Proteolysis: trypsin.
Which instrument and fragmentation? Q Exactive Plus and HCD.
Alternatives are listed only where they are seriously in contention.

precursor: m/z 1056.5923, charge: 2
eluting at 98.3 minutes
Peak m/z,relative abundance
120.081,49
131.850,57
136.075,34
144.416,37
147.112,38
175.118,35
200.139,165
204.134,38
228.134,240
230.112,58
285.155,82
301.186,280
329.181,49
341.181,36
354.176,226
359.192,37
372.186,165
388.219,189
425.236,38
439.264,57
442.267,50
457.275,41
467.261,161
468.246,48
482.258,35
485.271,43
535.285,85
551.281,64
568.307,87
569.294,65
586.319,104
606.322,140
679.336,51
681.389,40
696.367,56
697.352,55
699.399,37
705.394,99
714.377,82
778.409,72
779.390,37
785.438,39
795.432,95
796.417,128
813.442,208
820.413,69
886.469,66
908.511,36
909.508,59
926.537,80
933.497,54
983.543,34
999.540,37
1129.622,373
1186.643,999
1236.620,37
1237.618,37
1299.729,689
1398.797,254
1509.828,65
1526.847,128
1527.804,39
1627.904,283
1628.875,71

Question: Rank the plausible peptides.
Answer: NIGSITQVIGPVLDVAFSPGK (prob. 0.99)

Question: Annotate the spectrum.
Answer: [(120.081, "imm F"), (147.112, "y1"), (200.139, "a2"), (204.134, "y2"), (228.134, "b2"), (230.112, "internal TQ"), (285.155, "b3"), (301.186, "y3"), (329.181, "internal TQV"), (354.176, "b4-H2O"), (359.192, "internal GSIT"), (372.186, "b4"), (388.219, "y4"), (425.236, "internal PVLD"), (442.267, "internal ITQV"), (457.275, "a5"), (467.261, "b5-H2O"), (468.246, "b5-NH3"), (485.271, "b5"), (535.285, "y5"), (568.307, "b6-H2O"), (569.294, "b6-NH3"), (586.319, "b6"), (606.322, "y6"), (696.367, "b7-H2O"), (697.352, "b7-NH3"), (705.394, "y7"), (714.377, "b7"), (795.432, "b8-H2O"), (796.417, "b8-NH3"), (813.442, "b8"), (820.413, "y8"), (908.511, "b9-H2O"), (909.508, "b9-NH3"), (926.537, "b9"), (933.497, "y9"), (983.543, "b10"), (1129.622, "y11"), (1186.643, "y12"), (1299.729, "y13"), (1398.797, "y14"), (1509.828, "y15-NH3"), (1526.847, "y15"), (1627.904, "y16")]

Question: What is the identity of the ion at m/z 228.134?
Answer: Identity of m/z 228.134: b2 - the first 2 residues (NI), charge 1+.

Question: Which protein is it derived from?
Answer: ATP synthase subunit beta, chloroplastic (atpB, P06284), residues 17 to 37.

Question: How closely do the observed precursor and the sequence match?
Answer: Calculation gives m/z 1056.5886, hence an error of +3.5 ppm.

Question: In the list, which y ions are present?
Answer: y1, y2, y3, y4, y5, y6, y7, y8, y9, y11, y12, y13, y14, y15 and y16.